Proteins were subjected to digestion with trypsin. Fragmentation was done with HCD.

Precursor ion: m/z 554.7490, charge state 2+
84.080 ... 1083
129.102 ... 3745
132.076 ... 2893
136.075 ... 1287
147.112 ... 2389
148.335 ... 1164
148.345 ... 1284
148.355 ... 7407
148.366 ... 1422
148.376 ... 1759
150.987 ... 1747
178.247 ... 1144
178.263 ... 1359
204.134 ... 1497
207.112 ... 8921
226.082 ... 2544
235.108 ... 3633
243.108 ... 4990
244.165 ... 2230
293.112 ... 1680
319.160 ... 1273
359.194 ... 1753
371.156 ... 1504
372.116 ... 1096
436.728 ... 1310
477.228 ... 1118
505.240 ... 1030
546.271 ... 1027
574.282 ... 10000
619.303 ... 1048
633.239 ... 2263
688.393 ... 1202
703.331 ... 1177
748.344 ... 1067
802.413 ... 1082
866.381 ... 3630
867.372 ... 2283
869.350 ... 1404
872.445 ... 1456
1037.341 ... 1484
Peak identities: 574.282 = y6 | 243.108 = b2 | 129.102 = y1-H2O | 866.381 = y8 | 226.082 = b2-NH3 | 147.112 = y1 | 371.156 = int PGTN(deam) | 204.134 = y2 | 136.075 = Imm-Y | 319.160 = y3 | 703.331 = y7 | 477.228 = y5 | 84.080 = Imm-K-NH3
Proposed peptides: {"NQYEPGTN(deam)GK": "99%"}
Monoisotopic mass: 1107.4833 Da | Precursor error: +0.2 ppm | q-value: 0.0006 | Precursor neutral mass: 1107.483 Da